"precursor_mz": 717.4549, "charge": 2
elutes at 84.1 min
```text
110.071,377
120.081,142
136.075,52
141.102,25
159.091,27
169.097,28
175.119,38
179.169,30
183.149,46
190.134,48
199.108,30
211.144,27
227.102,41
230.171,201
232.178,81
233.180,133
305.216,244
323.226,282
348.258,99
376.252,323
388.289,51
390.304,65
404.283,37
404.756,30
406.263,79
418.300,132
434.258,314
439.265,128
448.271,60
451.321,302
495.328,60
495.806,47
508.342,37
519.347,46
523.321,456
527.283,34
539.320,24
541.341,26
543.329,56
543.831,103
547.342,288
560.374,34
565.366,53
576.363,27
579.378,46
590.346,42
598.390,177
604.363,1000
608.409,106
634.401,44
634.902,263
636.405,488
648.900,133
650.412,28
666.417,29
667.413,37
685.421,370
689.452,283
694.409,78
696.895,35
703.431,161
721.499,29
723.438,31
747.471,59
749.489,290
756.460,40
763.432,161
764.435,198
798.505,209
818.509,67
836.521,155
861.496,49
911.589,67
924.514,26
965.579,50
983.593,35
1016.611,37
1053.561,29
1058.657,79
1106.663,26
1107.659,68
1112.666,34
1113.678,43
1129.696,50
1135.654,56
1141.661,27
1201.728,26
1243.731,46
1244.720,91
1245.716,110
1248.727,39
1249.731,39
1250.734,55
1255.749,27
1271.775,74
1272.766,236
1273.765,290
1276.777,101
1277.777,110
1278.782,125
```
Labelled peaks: y1 +K(+304.21) at 451.321 | y2 +F at 598.390 | y3 +S at 685.421 | y4 +I at 798.505 | y5 +I at 911.589 | y6 +F at 1058.657 | b1 +(+304.21)-A at 376.252 | b2 +F at 523.321 | b3 +I at 636.405 | b4 +I at 749.489 | b5 +S at 836.521 | b6 +F at 983.593 | y3-18 at 667.413 | b5-18 at 818.509 | b6-18 at 965.579 | a1 at 348.258 | a2 at 495.328 | a3 at 608.409 | a4 at 721.499 | imm(F) at 120.081 | cleaved tag at 305.216
Rank 1: (+304.21)-AFIISFK(+304.21) (secure)
Formula: C58[13C]14H114N10[15N]4O15; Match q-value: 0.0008; Organism: Homo sapiens; Precursor neutral mass: 1432.895 Da; Order taken from the database: none

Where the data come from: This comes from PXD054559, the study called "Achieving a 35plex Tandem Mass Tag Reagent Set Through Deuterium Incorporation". Origin (species): Homo sapiens. Sample details: material: cells. For digestion, trypsin was used. Fragmentation used: HCD.